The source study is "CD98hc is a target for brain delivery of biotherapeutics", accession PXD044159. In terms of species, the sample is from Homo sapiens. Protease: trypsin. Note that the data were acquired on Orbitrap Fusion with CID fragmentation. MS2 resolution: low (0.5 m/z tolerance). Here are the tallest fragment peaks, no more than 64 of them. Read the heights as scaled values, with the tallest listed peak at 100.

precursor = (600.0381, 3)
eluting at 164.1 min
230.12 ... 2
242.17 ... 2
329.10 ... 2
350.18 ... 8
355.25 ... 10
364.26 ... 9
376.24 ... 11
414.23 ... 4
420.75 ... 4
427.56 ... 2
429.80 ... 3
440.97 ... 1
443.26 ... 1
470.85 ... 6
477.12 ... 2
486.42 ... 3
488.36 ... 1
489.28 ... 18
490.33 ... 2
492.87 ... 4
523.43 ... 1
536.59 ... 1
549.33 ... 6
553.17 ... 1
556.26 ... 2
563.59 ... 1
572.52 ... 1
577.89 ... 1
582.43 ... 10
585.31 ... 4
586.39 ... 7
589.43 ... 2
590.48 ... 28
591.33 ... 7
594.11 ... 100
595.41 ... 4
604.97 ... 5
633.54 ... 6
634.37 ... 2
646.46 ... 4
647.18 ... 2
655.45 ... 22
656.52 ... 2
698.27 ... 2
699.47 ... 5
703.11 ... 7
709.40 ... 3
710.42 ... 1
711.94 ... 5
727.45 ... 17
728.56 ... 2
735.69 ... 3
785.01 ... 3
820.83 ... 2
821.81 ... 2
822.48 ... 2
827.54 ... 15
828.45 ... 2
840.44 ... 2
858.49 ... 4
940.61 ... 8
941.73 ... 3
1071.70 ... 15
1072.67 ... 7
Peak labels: 350.18 [b(5)(2+)], 364.26 [y(4)(2+)], 376.24 [y(1)], 414.23 [b(6)(2+)], 429.80 [y(5)(2+)], 470.85 [b(7)(2+)], 486.42 [y(6)(2+)], 489.28 [y(2)], 490.33 [y(2) isotope], 586.39 [b(4)], 590.48 [y(3)], 591.33 [y(3) isotope], 594.11 [parent-18(3+)], 604.97 [b(9)(2+)], 646.46 [b(10)-18(2+)], 655.45 [b(10)(2+)], 699.47 [b(5)], 709.40 [y(4)-18], 710.42 [y(4)-18 isotope], 711.94 [b(11)(2+)], 727.45 [y(4)], 728.56 [y(4) isotope], 735.69 [y(11)(2+)], 827.54 [b(6)], 828.45 [b(6) isotope], 858.49 [y(5)], 940.61 [b(7)], 941.73 [b(7) isotope], 1071.70 [b(8)], 1072.67 [b(8) isotope]
What it could be:
1. (+229.16)-VGTVLQLMHTLK(+229.16) (secure, 99%)
Modifications: a TMT 6/10/11-plex tag on the N-terminus and a TMT 6/10/11-plex tag on K12
Theoretical neutral mass: 1797.0952 Da
Share of listed intensity explained: 77%
Bonds covered: 9 of 11
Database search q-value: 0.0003
Protein: Neurobeachin (NBEA, Q8NFP9)
Organism: Homo sapiens
Precursor neutral mass: 1797.092 Da
Residues whose order the peaks leave open: G2-V4